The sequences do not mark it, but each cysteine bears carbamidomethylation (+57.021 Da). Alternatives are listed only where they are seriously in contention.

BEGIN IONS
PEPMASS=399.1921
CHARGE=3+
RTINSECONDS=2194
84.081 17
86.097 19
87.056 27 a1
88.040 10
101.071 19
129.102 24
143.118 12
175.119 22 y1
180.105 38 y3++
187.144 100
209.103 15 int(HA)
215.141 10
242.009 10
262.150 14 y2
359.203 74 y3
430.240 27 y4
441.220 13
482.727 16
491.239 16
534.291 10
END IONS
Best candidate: NWHAEGAAPSR
Assignment confidence: high
Other possibilities: none in contention
Modified residues: none | Matched intensity: 44% | Backbone bonds with an ion: 4 of 10 | Precursor neutral mass: 1194.554 Da | Residues the ladder does not order: N1-A7

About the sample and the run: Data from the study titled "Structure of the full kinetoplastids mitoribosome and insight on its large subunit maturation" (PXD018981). Species listed for the study: Leishmania tarentolae and Trypanosoma cruzi cruzi. Digest: trypsin. Run on Q Exactive.